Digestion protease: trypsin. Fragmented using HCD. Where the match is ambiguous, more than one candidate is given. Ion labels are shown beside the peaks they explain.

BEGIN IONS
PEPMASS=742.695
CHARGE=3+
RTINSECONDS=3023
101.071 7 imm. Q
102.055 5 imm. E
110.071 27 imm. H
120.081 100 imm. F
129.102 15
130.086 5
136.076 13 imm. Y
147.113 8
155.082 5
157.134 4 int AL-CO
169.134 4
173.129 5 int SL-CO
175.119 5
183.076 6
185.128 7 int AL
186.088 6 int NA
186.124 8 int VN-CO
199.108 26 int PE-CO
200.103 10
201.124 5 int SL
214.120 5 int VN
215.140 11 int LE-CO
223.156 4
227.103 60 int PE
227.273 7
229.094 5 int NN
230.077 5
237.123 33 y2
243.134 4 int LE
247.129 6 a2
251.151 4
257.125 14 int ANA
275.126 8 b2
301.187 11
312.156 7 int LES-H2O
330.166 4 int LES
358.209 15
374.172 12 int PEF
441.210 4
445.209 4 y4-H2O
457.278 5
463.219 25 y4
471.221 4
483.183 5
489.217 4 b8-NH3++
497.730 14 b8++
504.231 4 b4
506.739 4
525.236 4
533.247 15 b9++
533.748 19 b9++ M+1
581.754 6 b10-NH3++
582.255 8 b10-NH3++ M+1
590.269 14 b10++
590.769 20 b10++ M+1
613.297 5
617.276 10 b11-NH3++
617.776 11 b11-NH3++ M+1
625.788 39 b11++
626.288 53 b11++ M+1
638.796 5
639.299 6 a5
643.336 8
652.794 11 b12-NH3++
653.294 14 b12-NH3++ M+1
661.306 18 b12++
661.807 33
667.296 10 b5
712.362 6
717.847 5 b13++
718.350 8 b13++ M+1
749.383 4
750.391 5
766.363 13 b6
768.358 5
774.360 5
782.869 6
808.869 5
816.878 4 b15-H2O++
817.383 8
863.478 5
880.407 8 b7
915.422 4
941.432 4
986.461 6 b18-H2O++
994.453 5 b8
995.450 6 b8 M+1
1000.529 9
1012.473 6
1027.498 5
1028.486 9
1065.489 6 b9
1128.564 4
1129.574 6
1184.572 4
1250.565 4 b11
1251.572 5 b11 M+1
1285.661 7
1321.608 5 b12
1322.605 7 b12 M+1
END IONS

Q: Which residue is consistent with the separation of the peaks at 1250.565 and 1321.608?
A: Observed 71.043, residue mass 71.037, matched to alanine (A).

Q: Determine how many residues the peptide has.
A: Residues: 20.

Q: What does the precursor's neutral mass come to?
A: The value is 2225.063 Da, the product of (m/z − 1.00728) and 3.

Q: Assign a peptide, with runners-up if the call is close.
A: HHQTYVNNANAALESLPEFA
Probability correct: 99%

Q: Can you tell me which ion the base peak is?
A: m/z: 120.081 | Ion: imm. F | Description: the immonium ion of phenylalanine

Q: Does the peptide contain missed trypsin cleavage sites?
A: It has none.